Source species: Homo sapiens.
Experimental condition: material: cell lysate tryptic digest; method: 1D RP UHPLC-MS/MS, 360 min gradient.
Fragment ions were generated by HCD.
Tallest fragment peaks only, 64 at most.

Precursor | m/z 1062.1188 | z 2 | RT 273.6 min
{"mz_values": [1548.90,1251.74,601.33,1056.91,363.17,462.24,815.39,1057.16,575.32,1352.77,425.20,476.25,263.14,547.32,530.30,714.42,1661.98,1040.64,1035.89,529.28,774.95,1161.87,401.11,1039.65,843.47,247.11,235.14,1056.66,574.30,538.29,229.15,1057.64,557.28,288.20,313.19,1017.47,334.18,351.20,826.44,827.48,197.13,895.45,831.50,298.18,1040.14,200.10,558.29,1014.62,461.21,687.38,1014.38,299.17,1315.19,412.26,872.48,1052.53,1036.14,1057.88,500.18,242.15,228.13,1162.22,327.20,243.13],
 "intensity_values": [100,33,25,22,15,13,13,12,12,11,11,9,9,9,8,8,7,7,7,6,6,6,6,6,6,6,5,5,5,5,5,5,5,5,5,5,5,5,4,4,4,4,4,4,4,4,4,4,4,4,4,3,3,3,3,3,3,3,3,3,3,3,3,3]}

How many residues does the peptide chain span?
Length: 19 residues.

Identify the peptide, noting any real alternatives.
VYAQLPVTPDVLIIPSELR
Estimated probability: 99%

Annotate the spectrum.
mz,ion
197.13,int(PV)
200.10,int(AQ)
235.14,a2
242.15,int(QL)
243.13,int(EL)
263.14,b2
288.20,y2
298.18,int(PVT)
313.19,int(AQL)
334.18,b3
363.17,int(YAQ)
462.24,b4
476.25,int(YAQL)
547.32,a5
558.29,b5-17
575.32,b5
601.33,y5
714.42,y6
774.95,y14^2+
831.50,y15^2+
872.48,b8
1039.65,y9
1251.74,y11
1352.77,y12
1548.90,y14
1661.98,y15

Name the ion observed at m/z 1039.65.
The ion at m/z 1039.65 is y9, corresponding to the last 9 residues (VLIIPSELR), charge 1+.

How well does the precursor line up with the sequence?
Calculated m/z: 1062.1092; error: +9.1 ppm.

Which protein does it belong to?
DNA polymerase alpha subunit B (POLA2, Q14181), residues 527 to 545.

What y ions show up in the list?
y2, y5, y6, y9, y11, y12, y14 and y15.